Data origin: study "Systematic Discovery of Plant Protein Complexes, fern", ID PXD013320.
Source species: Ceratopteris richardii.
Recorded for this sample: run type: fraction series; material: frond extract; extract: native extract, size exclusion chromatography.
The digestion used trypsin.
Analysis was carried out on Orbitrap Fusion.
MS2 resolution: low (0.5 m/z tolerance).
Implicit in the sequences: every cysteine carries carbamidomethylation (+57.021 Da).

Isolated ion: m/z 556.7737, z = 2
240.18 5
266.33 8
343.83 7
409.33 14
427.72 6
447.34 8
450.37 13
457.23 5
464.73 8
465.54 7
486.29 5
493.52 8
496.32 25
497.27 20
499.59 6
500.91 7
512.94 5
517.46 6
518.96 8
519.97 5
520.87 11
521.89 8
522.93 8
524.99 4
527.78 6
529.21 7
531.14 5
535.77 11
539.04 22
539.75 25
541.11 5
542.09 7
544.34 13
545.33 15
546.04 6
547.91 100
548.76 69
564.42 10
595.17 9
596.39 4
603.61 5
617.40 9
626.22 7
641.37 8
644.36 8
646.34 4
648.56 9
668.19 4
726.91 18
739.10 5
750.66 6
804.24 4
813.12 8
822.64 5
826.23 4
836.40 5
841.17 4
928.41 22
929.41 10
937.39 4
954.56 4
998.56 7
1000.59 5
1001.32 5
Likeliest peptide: IASDMVSYAR
Reliability: 0.99
Monoisotopic mass: 1111.5332 Da; Mass error: -0.3 ppm; Share of listed intensity explained: 29%; Bonds covered: 4 of 9; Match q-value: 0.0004; From protein: 2-isopropylmalate synthase (KP509_03G094500, A0A8T2V5S8)
Peak annotations: y3 (409.33) | y8²⁺ (464.73) | y4 (496.32) | prec-H2O²⁺ (547.91) | y5 (595.17) | b6 (617.40) | y8 (928.41) | y8+i (929.41)